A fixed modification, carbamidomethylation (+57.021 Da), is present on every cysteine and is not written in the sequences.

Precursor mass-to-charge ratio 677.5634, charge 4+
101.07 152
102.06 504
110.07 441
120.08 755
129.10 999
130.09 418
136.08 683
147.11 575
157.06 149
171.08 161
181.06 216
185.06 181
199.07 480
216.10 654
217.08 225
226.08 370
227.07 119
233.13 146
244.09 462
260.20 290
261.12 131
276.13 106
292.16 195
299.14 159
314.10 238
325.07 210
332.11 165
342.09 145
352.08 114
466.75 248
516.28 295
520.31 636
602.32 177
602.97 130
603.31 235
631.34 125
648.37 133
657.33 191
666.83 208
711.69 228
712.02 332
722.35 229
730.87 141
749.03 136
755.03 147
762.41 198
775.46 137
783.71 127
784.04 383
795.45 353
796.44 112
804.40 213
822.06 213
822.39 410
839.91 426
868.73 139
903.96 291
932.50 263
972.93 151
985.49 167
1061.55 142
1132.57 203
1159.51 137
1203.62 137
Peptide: NEDSEYYKAFQEAAEHFQPYIK [secure]
Modifications: none | Chemical formula: C124H171N29O40 | Calculated monoisotopic mass: 2706.2238 Da | Precursor error: +0.3 ppm | Matched intensity: 82% | Bonds covered: 18 of 21 | Source protein: Calsequestrin-2 (Casq2, O09161) | Precursor neutral mass: 2706.224 Da
Annotation: 129.10 y1-H2O; 120.08 F immonium; 136.08 Y immonium; 216.10 a2; 520.31 y4; 147.11 y1; 102.06 E immonium; 199.07 SE-H2O internal; 244.09 b2; 110.07 H immonium; 839.91 y14++; 130.09 y1-NH3; 822.39 y20+++ isotope; 226.08 b2-H2O; 795.45 y6; 712.02 y17+++ isotope; 903.96 y15++; 260.20 y2; 932.50 y7; 466.75 y7++; 314.10 EDS-H2O internal; 603.31 y15+++ isotope; 722.35 y12-NH3++; 711.69 y17+++; 217.08 SE internal; 822.06 y20+++; 804.40 y13++; 666.83 y11++; 1132.57 y9; 292.16 YK internal; 657.33 y16+++; 602.32 y10++; 985.49 y16++; 332.11 EDS internal; 101.07 Q immonium; 233.13 PY-CO internal; 342.09 b3-NH3; 1061.55 y8; 730.87 y12++; 1203.62 y10; 648.37 y5; 261.12 PY internal; 602.97 y15+++; 783.71 y19+++; 631.34 y5-NH3; 227.07 b2-NH3; 276.13 FQ internal

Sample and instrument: The sample material stems from Mus musculus. Sample details: genotype: wild type; material: heart; extract: integral membrane fraction (carbonate-extracted); time: adult. The digestion used trypsin.